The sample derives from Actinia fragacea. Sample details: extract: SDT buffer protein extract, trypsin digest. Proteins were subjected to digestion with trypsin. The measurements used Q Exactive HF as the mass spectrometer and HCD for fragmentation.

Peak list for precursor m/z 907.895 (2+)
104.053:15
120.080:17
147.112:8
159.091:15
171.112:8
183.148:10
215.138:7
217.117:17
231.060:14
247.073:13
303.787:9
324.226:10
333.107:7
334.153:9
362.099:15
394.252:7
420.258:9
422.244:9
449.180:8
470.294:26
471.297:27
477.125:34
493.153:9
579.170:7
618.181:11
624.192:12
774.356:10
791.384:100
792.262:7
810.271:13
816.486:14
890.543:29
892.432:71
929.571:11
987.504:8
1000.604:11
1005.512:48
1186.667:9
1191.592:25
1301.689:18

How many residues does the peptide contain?
16 residues in total.

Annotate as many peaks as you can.
y1	147.112
y8	791.384
y9	892.432
y10	1005.512
y11	1191.592
b2	231.060
b3	362.099
b4	477.125
b5	624.192
b6	810.271
y8-NH3	774.356
y10-H2O	987.504
b6-H2O	792.262
int. LT	215.138
int. DM	247.073
int. FW	334.153
int. DFW	449.180
imm. M	104.053
imm. F	120.080
imm. W	159.091

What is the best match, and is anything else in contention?
1. DDMDFWLTPSSSTANK - near certain, 99%

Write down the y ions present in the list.
y1, y8, y9, y10 and y11.